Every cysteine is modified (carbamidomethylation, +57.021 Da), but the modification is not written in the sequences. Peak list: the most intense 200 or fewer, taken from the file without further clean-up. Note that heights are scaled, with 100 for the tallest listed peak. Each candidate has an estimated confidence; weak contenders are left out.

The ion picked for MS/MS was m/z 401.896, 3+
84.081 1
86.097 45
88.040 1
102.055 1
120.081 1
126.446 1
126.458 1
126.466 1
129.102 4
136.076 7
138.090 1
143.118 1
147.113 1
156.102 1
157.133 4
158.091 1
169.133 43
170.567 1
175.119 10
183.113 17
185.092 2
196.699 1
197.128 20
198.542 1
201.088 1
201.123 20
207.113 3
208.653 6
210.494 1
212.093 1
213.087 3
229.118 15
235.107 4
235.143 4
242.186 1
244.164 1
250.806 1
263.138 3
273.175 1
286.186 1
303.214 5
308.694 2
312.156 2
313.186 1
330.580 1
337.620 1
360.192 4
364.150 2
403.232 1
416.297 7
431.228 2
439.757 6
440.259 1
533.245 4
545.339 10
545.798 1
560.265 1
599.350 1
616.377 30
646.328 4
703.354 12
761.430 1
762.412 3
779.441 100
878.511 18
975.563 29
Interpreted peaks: y6+ 779.44; imm L/I 86.10; internal-PV-CO 169.13; y5+ 616.38; y8+ 975.56; a2+ 201.12; internal-PV 197.13; y7+ 878.51; b2+ 229.12; y4+ 545.34; y1+ 175.12; imm Y 136.08; y3+ 416.30; y7++ 439.76; y3++ 208.65; y2+ 303.21; internal-VY-CO 235.14; internal-PVY 360.19; internal-YA 235.11; internal-DP 213.09; y6-NH3+ 762.41; internal-YA-CO 207.11; internal-VY 263.14; internal-DPV 312.16; internal-DP-CO 185.09; internal-YAE 364.15; internal-PVYA 431.23; y5++ 308.69; y2-NH3+ 286.19; imm K-NH3 84.08; y5-NH3+ 599.35; y6-H2O+ 761.43; y7++ M+1 440.26; internal-LK 242.19; imm E 102.06; internal-AE 201.09; y9++ 545.80; y4++ 273.18; imm D 88.04; y1-NH3+ 158.09
Assignment: LDPVYAELKR
Reliability: high
Elemental formula: C55H90N14O16
Explained intensity: 88%
Bond coverage: 9 of 9
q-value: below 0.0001
Protein match: Biotin carboxylase (SMACR_09567, A0A8S8ZG96)
Position in protein: 2070-2079
Precursor neutral mass: 1202.666 Da
Stretches of unproven order: none

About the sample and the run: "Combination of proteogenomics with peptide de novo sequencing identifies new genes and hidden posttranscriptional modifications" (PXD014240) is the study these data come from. The sample originates from Sordaria macrospora. Sample conditions: strain: R19027 (wild type); genotype: wild type; genome: PRJNA391581; material: mycelium; time: 7 days; medium: BMM liquid medium; method: trypsin digestion, pH 8. The peptides result from digestion with trypsin.